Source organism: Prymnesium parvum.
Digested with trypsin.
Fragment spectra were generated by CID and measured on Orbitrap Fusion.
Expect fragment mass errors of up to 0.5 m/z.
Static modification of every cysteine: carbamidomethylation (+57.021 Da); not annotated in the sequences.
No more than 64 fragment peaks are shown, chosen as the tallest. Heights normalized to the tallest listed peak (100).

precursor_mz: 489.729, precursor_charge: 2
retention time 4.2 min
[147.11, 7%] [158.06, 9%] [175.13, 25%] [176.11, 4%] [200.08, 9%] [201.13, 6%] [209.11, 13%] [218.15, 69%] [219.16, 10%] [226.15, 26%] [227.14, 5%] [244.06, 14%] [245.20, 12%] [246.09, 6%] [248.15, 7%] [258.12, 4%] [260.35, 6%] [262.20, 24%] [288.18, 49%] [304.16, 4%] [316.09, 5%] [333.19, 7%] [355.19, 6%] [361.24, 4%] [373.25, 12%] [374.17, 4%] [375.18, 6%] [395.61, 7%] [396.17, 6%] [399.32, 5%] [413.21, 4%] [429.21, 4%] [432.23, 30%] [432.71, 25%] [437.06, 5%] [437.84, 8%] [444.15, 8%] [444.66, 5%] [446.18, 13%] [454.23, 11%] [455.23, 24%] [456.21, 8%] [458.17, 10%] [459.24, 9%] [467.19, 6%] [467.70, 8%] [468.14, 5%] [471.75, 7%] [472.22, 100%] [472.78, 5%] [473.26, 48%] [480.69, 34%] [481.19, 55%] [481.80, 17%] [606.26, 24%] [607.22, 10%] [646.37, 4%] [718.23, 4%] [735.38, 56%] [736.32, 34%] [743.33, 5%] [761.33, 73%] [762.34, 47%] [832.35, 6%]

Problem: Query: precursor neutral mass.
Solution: 977.443 Da, which is the difference m/z − 1.00728 multiplied by 2.

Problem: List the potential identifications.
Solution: DKELCDAK
Posterior probability: 99%
Other candidates: none

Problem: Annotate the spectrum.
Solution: y1 (147.11), y2-H2O (200.08), y2 (218.15), b2-H2O (226.15), b2 (244.06), y3-NH3 (316.09), y3 (333.19), b3-H2O (355.19), b3 (373.25), b3 isotope (374.17), y7^2+ (432.23), p-H2O^2+ (481.19), y5 (606.26), y5 isotope (607.22), b5 (646.37), y6-NH3 (718.23), y6 (735.38), y6 isotope (736.32), b6-H2O (743.33), b6 (761.33), b7 (832.35)

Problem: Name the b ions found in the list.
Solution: b2, b3, b5, b6 and b7.